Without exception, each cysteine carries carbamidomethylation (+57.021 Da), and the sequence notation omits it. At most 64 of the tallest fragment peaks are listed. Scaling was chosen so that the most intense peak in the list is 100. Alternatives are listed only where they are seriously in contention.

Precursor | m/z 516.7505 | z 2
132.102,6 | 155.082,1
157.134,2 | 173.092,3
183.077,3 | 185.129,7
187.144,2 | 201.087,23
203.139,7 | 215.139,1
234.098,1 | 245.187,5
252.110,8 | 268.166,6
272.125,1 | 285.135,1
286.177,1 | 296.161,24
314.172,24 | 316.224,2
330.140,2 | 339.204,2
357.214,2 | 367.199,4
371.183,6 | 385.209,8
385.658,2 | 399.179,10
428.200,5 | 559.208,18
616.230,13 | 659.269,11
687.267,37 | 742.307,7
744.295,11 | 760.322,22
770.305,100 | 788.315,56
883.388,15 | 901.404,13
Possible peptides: {"GGHFCGATLI": "99%"}
Elemental formula: C45H69N13O13S; Monoisotopic mass: 1031.4859 Da; Matched intensity: 72%; Backbone bonds with an ion: 7 of 9; Protein match: Neutrophil elastase (ELANE, P08246); Residues: 51-60; Neutral mass: 1031.486 Da; Specificity: one end was not made by the enzyme
Ions assigned: 132.102 is y_1, 155.082 is internal AT-H2O, 173.092 is internal AT, 187.144 is internal TL-CO, 215.139 is internal TL, 234.098 is b_3-H2O, 245.187 is y_2, 252.110 is b_3, 268.166 is internal ATL-H2O, 285.135 is internal HF, 286.177 is internal ATL, 371.183 is a_4, 385.658 is b_8-H2O++, 399.179 is b_4, 559.208 is b_5, 616.230 is b_6, 659.269 is a_7, 687.267 is b_7, 760.322 is a_8, 770.305 is b_8-H2O, 788.315 is b_8, 883.388 is b_9-H2O, 901.404 is b_9

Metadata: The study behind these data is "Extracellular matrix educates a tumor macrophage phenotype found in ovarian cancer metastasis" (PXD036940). Species: Homo sapiens. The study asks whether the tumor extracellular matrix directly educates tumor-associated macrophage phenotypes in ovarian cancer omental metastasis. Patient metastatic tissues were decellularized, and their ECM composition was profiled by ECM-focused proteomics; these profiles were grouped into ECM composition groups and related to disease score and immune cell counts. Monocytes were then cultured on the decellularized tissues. Recorded for this sample: clinical group: ovarian cancer metastasis; extract: ECM enrichment, urea solubilization, trypsin digest. Enzyme: trypsin. Data acquired on Q Exactive.